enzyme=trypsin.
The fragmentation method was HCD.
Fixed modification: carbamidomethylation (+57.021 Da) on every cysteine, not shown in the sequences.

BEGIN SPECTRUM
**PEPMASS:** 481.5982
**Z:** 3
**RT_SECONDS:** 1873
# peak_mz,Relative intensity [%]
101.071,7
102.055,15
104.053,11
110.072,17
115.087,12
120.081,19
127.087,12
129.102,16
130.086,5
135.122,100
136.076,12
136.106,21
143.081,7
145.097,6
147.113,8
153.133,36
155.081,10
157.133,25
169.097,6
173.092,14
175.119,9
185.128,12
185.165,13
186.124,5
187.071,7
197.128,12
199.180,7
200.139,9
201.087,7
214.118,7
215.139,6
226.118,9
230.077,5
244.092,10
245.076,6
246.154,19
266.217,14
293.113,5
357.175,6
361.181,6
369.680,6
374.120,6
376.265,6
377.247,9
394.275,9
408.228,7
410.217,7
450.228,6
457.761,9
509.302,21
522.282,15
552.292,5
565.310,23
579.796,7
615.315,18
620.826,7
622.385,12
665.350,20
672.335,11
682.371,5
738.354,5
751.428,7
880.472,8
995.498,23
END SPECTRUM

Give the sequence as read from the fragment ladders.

A precursor at m/z 481.5982 with charge 3+ means a neutral mass of 1441.773 Da.

y series, read from the C-terminus, beginning at water plus a proton (19.018):
y1 153.133: +134.115 = K(+6.02)
y2 266.217: +113.084 = L/I
y3 394.275: +128.058 = Q
y4 509.302: +115.027 = D
y5 622.385: +113.083 = L/I
y6 751.428: +129.043 = E
y7 880.472: +129.044 = E
y8 995.498: +115.026 = D
From the last y ion up to MH+: 447.28 = residues left unassigned

Result: <447.28>DEELDQLK(+6), incomplete where a mass is shown. I and L are not distinguished.

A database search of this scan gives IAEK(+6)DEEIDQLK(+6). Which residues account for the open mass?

IAEK(+6) accounts for the 447.28 gap (calc. 447.279).
Whole peptide: calculated 1441.770 Da, measured 1441.773.

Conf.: very high
Assigned peaks: 101.07 = imm. Q | 102.06 = imm. E | 135.12 = y1-18 | 136.11 = y1-17 | 153.13 = y1 | 157.13 = a2 | 185.13 = b2 | 266.22 = y2 | 357.18 = internal-IDQ | 374.12 = internal-DEE | 376.27 = y3-18 | 377.25 = y3-17 | 394.28 = y3 | 450.23 = internal-AEK(+6)D | 509.30 = y4 | 565.31 = y9(2+) | 620.83 = y10-18(2+) | 622.39 = y5 | 665.35 = y11(2+) | 751.43 = y6 | 880.47 = y7 | 995.50 = y8